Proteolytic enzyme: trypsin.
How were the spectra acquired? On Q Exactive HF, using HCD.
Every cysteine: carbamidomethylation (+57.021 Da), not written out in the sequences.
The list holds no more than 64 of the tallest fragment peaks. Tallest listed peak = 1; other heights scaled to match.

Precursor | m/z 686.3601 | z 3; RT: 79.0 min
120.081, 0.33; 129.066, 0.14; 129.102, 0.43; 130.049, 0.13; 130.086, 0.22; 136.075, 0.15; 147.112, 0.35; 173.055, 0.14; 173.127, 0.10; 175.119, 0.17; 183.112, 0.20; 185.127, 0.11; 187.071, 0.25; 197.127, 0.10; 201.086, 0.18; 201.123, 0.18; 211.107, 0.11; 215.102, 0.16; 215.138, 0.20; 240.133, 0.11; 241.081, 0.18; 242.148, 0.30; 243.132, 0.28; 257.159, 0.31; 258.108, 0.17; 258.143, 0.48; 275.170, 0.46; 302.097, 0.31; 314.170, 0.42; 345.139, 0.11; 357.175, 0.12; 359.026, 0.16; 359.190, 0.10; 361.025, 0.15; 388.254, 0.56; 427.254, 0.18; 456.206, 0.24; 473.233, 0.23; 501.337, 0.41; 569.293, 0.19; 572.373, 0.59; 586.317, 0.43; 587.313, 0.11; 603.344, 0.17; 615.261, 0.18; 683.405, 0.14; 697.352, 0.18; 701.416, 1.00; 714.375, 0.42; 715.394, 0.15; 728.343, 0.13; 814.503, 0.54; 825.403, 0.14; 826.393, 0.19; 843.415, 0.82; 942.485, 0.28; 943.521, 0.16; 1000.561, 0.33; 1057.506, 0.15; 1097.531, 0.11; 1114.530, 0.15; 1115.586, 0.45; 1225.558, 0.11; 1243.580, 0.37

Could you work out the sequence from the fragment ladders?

Precursor neutral mass is 2056.058 Da (m/z 686.3601, charge state 3+).

Reading the y ions from the C-terminus, with water plus a proton (19.018) as the start:
y1 147.112: +128.094 = K
y2 275.170: +128.058 = Q
y3 388.254: +113.084 = L/I
y4 501.337: +113.083 = L/I
y5 572.373: +71.036 = A
y6 701.416: +129.043 = E
y7 814.503: +113.087 = L/I
y9 1000.561: +186.058 = a gap that could be A + D, or E + G
y10 1115.586: +115.025 = D
MH+ - last y ion: 941.48 = a gap, left open

b series, read from the N-terminus, beginning at a proton (1.007):
b 359.190: +358.183 = a gap, left open
b 473.233: +114.043 = N
b 586.317: +113.084 = L/I
b 714.375: +128.058 = Q
b 843.415: +129.040 = E
b 942.485: +99.070 = V
b 1057.506: +115.021 = D
b 1114.530: +57.024 = G
b 1243.580: +129.050 = E

Putting the steps together: <gap 358.183>NLQEVDGELEALLQK. This is not a full sequence. L = Leu or Ile.

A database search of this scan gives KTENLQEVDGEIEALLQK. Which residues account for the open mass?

358.183 = KTE (calculated 358.185)
Calculated mass 2056.069 Da; observed 2056.058 Da.

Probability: 0.99
Assignments:
- 129.102: y1-H2O
- 130.086: y1-NH3
- 147.112: y1
- 173.055: int(DG)
- 185.127: int(AL)
- 187.071: int(GE)
- 201.086: int(EA)
- 215.102: int(VD)
- 215.138: int(EI-CO)
- 242.148: int(LQ)
- 243.132: int(EI)
- 257.159: y2-H2O
- 258.108: int(QE)
- 258.143: y2-NH3
- 275.170: y2
- 302.097: int(DGE)
- 314.170: int(IEA)
- 345.139: int(TEN)
- 357.175: int(ENL)
- 359.190: b3
- 388.254: y3
- 427.254: int(IEAL)
- 456.206: b4-NH3
- 473.233: b4
- 501.337: y4
- 569.293: b5-NH3
- 572.373: y5
- 586.317: b5
- 683.405: y6-H2O
- 697.352: b6-NH3
- 701.416: y6
- 714.375: b6
- 814.503: y7
- 825.403: b7-H2O
- 826.393: b7-NH3
- 843.415: b7
- 942.485: b8
- 1000.561: y9
- 1057.506: b9
- 1114.530: b10
- 1115.586: y10
- 1225.558: b11-H2O
- 1243.580: b11